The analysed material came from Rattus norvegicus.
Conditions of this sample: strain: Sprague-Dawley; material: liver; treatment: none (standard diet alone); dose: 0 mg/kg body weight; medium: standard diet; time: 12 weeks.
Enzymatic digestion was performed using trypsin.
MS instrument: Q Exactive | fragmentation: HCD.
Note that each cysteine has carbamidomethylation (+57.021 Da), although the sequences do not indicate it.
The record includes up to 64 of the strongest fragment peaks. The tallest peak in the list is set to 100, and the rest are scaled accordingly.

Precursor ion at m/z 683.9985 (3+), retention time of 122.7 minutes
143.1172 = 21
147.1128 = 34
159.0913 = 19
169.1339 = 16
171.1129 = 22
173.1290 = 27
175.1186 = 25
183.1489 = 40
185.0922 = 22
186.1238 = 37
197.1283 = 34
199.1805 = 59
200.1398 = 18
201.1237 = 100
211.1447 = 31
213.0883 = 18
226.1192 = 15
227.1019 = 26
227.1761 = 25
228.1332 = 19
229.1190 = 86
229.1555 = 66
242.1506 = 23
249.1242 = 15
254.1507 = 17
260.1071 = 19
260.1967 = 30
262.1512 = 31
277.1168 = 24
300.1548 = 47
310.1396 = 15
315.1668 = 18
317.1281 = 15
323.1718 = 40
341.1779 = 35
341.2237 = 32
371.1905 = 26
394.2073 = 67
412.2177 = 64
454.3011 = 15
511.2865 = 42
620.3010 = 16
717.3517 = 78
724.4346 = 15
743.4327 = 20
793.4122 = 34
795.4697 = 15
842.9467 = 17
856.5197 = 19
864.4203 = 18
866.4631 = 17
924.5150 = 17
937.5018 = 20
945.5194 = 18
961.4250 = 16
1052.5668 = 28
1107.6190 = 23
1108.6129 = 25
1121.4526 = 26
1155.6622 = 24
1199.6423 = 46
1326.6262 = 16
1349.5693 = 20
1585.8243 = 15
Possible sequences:
* EM(ox)NLTLEPEIFPAATDSR [0.90]
Modifications: oxidation on M2; Calculated mass: 2048.9725 Da; Error: +0.6 ppm; Explained intensity: 10%; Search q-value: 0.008; Neutral mass: 2048.974 Da; Residues the ladder does not order: E1-I10, A13-D16
Identified fragments:
143.1172 = 21 [unassigned]
147.1128 = 34 [unassigned]
159.0913 = 19 [unassigned]
169.1339 = 16 [unassigned]
171.1129 = 22 [unassigned]
173.1290 = 27 [unassigned]
175.1186 = 25 [y1]
183.1489 = 40 [unassigned]
185.0922 = 22 [unassigned]
186.1238 = 37 [unassigned]
197.1283 = 34 [unassigned]
199.1805 = 59 [unassigned]
200.1398 = 18 [unassigned]
201.1237 = 100 [unassigned]
211.1447 = 31 [unassigned]
213.0883 = 18 [b2-CH4SO]
226.1192 = 15 [unassigned]
227.1019 = 26 [unassigned]
227.1761 = 25 [unassigned]
228.1332 = 19 [unassigned]
229.1190 = 86 [unassigned]
229.1555 = 66 [unassigned]
242.1506 = 23 [unassigned]
249.1242 = 15 [unassigned]
254.1507 = 17 [unassigned]
260.1071 = 19 [unassigned]
260.1967 = 30 [unassigned]
262.1512 = 31 [y2]
277.1168 = 24 [unassigned]
300.1548 = 47 [unassigned]
310.1396 = 15 [unassigned]
315.1668 = 18 [unassigned]
317.1281 = 15 [unassigned]
323.1718 = 40 [unassigned]
341.1779 = 35 [unassigned]
341.2237 = 32 [unassigned]
371.1905 = 26 [unassigned]
394.2073 = 67 [unassigned]
412.2177 = 64 [unassigned]
454.3011 = 15 [unassigned]
511.2865 = 42 [unassigned]
620.3010 = 16 [y6]
717.3517 = 78 [y7]
724.4346 = 15 [unassigned]
743.4327 = 20 [unassigned]
793.4122 = 34 [unassigned]
795.4697 = 15 [unassigned]
842.9467 = 17 [unassigned]
856.5197 = 19 [unassigned]
864.4203 = 18 [y8]
866.4631 = 17 [unassigned]
924.5150 = 17 [unassigned]
937.5018 = 20 [unassigned]
945.5194 = 18 [unassigned]
961.4250 = 16 [unassigned]
1052.5668 = 28 [unassigned]
1107.6190 = 23 [unassigned]
1108.6129 = 25 [unassigned]
1121.4526 = 26 [unassigned]
1155.6622 = 24 [unassigned]
1199.6423 = 46 [unassigned]
1326.6262 = 16 [unassigned]
1349.5693 = 20 [unassigned]
1585.8243 = 15 [unassigned]